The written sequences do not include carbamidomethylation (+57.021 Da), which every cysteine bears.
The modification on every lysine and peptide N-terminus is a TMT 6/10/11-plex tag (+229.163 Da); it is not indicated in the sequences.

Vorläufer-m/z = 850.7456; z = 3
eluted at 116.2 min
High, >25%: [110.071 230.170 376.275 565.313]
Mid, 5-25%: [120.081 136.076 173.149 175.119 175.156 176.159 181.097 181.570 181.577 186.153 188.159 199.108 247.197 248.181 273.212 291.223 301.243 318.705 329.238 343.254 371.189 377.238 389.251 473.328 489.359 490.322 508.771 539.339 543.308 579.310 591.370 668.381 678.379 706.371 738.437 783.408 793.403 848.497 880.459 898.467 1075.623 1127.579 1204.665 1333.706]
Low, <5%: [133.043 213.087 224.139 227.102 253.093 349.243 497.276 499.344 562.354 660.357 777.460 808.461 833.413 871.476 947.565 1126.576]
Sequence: FLTFCVEYEDHPDEYK
Reliability: secure, 99%
Lower-ranked matches: none close
Precursor error: -1.6 ppm
Intensity explained: 48%
From protein: Rab proteins geranylgeranyltransferase component A 1 (Chm, Q9QXG2)
Protein positions: 310-325
Protein's organism: Mus musculus
Order not fixed by the main ion series: V6-E7, Y8-H11
Fragment ions: 376.275 [y1], 539.339 [y2], 668.381 [y3], 783.408 [y4], 880.459 [y5], 377.238 [b1], 490.322 [b2], 591.370 [b3], 738.437 [b4], 898.467 [b5], 1126.576 [b7], 349.243 [a1], 110.071 [imm H], 120.081 [imm F], 133.043 [imm C(cam)], 136.076 [imm Y], 230.170 [tag ion], 1127.579 [b7 M+1]

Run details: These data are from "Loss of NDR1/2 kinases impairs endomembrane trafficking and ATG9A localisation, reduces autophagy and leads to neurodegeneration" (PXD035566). This sample is of Mus musculus origin. Experimental condition: strain: C57BL/6J background; material: hippocampus; time: postnatal day 20; extract: total proteome (phospho-enrichment flow-through), high-pH reversed-phase fraction; tmt mix: 5 control and 5 Ndr1/2 double knockout hippocampi; fraction: high-pH fraction 4. Peptides were produced with trypsin as the protease. The peptide ions were fragmented by HCD; the mass spectrometer was Orbitrap Eclipse.